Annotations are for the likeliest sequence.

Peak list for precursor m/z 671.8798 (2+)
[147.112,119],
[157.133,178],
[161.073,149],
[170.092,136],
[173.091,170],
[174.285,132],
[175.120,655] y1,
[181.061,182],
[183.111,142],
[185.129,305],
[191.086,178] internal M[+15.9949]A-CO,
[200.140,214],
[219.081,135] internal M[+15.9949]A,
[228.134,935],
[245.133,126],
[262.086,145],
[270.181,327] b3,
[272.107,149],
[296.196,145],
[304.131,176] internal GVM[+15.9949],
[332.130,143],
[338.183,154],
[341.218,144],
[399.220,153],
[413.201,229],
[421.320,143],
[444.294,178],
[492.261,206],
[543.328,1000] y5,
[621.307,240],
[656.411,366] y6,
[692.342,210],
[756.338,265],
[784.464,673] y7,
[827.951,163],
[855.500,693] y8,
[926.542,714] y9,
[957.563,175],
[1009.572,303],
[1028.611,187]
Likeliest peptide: LGVM[+15.9949]AAQLPASLR (prob. 99%)
Mods: oxidation on M4; Elemental formula: C58H103N17O17S; Error: +0.9 ppm; Backbone bonds with an ion: 7 of 12; Protein match: UDP-N-acetylmuramate--L-alanyl-gamma-D-glutamyl-meso-2,6-diaminoheptandioate ligase (mpl, Q1LIU4); Protein positions: 387-399; Taxon: Cupriavidus metallidurans; Measured neutral mass: 1341.745 Da

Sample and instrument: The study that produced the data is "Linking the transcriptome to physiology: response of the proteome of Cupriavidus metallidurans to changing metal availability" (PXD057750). The specimen is from Cupriavidus metallidurans CH34. Sample details: medium: Tris-buffered mineral salt medium with sodium gluconate. Cleavage enzyme: trypsin. Measured on Orbitrap Exploris 480 (HCD).